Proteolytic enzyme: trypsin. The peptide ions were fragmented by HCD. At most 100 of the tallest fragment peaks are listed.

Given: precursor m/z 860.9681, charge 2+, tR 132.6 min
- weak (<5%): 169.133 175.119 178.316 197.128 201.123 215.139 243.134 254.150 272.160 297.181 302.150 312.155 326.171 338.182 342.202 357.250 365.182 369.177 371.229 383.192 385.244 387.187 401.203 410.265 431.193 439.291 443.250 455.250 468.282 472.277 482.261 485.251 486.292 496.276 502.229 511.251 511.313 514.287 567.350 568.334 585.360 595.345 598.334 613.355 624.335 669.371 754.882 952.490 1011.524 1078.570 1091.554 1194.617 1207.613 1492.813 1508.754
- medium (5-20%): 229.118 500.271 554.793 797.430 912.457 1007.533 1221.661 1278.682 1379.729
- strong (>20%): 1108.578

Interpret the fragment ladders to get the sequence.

The precursor at m/z 860.9681, charge 2+, has a neutral mass of 1719.922 Da.

y ions, from the C-terminus, starting at water plus a proton (19.018):
y1 175.119: +156.101 = R
y2 338.182: +163.063 = Y
y3 485.251: +147.069 = F
y4 598.334: +113.083 = L/I
y5 669.371: +71.037 = A
y6 797.430: +128.059 = Q
y7 912.457: +115.027 = D
y8 1011.524: +99.067 = V
y9 1108.578: +97.054 = P
y10 1221.661: +113.083 = L/I
y11 1278.682: +57.021 = G
y12 1379.729: +101.047 = T
y13 1492.813: +113.084 = L/I
Spacing between the final y ion and MH+: 228.12 = tentatively D + L/I, or E + V, order unknown

b series, read from the N-terminus, starting from a proton (1.007):
b2 229.118: +228.111 = tentatively D + L/I, or E + V, or M + P, order unknown
b3 342.202: +113.084 = L/I
b4 443.250: +101.048 = T
b5 500.271: +57.021 = G
b6 613.355: +113.084 = L/I

These singly charged ions give only part of the sequence: <gap 228.111>LTGLPVDQALFYR. Mass does not tell L from I, so L stands for either.

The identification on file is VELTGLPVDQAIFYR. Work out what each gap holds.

Gap 228.111 -> VE (228.111)
The peptide's calculated mass is 1719.920 Da.

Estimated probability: 99%
Peak annotations: y9+ = 1108.578, y11+ = 1278.682, b2+ = 229.118, y6+ = 797.430, y12+ = 1379.729, b5+ = 500.271, y9++ = 554.793, y7+ = 912.457, y10+ = 1221.661, internal LTG = 272.160, y3+ = 485.251, a2+ = 201.123, b3+ = 342.202, b5-H2O+ = 482.261, b6-H2O+ = 595.345, y13+ = 1492.813, a6+ = 585.360, b6+ = 613.355, internal LT = 215.139, y8+ = 1011.524, internal ELTG = 401.203, internal LTG-H2O = 254.150, y1+ = 175.119, a5+ = 472.277, y5+ = 669.371, b4+ = 443.250, y4+ = 598.334, y9-NH3+ = 1091.554, internal PVDQA = 511.251, y2+ = 338.182, internal PVDQAI = 624.335, internal PV-CO = 169.133, internal PV = 197.128, internal LTGL = 385.244, internal PVD = 312.155, internal EL = 243.134